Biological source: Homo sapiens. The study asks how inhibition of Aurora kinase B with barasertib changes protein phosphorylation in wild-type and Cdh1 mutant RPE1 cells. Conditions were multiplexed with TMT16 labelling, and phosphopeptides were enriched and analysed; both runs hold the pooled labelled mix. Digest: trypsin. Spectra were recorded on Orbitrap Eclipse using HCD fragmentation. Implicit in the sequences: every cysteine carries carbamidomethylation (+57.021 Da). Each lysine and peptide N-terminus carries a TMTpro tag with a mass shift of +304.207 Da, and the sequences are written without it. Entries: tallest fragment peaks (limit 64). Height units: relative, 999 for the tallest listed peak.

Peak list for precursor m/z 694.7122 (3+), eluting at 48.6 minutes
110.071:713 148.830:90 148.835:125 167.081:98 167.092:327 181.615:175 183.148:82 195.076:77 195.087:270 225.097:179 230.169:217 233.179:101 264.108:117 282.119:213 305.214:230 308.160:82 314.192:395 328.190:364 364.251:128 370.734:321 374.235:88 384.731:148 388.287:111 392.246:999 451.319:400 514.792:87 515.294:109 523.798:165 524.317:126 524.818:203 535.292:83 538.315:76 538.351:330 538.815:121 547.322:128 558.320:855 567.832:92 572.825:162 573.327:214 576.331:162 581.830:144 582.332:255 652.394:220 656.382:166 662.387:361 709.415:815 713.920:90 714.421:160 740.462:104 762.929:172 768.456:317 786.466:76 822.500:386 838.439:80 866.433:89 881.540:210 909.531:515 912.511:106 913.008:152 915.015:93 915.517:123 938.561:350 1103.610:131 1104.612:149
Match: SPS(+79.97)PLLGHSLGNSK - secure
Chemical formula: C76[13C]14H151N20[15N]4O29P
Monoisotopic mass: 2081.1168 Da
Mass error: -1.0 ppm
Explained intensity: 62%
Organism: Homo sapiens
Observed mass: 2081.115 Da
Residues whose order the peaks leave open: P2-S3, P4-L5
Explained peaks:
110.071 713 imm H
148.830 90 ?
148.835 125 ?
167.081 98 ?
167.092 327 internal GH-CO
181.615 175 ?
183.148 82 ?
195.076 77 ?
195.087 270 internal GH
225.097 179 internal HS
230.169 217 ?
233.179 101 ?
264.108 117 internal GHS-H2O
282.119 213 internal GHS
305.214 230 tag ion
308.160 82 ?
314.192 395 ?
328.190 364 ?
364.251 128 a1
370.734 321 ?
374.235 88 ?
384.731 148 ?
388.287 111 ?
392.246 999 b1
451.319 400 y1
514.792 87 y7-H2O²⁺
515.294 109 y7-H2O²⁺+i
523.798 165 y7²⁺
524.317 126 ?
524.818 203 ?
535.292 83 ?
538.315 76 b8-H3PO4²⁺
538.351 330 y2
538.815 121 ?
547.322 128 ?
558.320 855 b3-H3PO4
567.832 92 ?
572.825 162 ?
573.327 214 ?
576.331 162 ?
581.830 144 b9-H3PO4²⁺
582.332 255 ?
652.394 220 y3
656.382 166 y10-H2O²⁺
662.387 361 ?
709.415 815 y4
713.920 90 y11²⁺
714.421 160 ?
740.462 104 ?
762.929 172 ?
768.456 317 b5-H3PO4
786.466 76 ?
822.500 386 y5
838.439 80 a5
866.433 89 b5
881.540 210 b6-H3PO4
909.531 515 y6
912.511 106 ?
913.008 152 ?
915.015 93 ?
915.517 123 ?
938.561 350 b7-H3PO4
1103.610 131 y8
1104.612 149 y8+i